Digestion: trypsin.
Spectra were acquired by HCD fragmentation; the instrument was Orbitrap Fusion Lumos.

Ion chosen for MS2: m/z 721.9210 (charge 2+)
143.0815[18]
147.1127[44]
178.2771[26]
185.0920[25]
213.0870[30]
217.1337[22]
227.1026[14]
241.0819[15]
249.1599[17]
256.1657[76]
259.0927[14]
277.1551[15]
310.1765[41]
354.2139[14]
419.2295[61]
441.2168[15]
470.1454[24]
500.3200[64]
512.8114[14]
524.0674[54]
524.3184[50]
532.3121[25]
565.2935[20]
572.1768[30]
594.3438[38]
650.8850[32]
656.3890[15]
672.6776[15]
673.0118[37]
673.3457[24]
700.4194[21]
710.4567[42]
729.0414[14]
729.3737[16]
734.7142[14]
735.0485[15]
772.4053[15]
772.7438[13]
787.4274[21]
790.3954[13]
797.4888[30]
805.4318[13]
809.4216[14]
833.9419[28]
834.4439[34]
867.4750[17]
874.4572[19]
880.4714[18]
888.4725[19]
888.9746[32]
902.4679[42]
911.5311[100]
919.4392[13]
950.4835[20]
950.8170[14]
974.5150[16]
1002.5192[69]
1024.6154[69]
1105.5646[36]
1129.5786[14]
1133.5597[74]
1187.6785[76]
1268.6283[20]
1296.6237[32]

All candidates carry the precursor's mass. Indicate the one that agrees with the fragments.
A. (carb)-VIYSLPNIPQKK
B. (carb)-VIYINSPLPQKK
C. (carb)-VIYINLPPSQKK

The peptide is (carb)-VIYINSPLPQKK (B). A count of matched b and y ions gives 10 for A, 14 for B and 12 for C.

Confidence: 90%
Marked peaks: 147.1127 is y1; 500.3200 is y4; 710.4567 is y6; 797.4888 is y7; 911.5311 is y8; 1024.6154 is y9; 512.8114 is y9^2; 1187.6785 is y10; 594.3438 is y10^2; 650.8850 is y11^2; 143.0815 is b1; 256.1657 is b2; 419.2295 is b3; 532.3121 is b4; 354.2139 is int(PQK)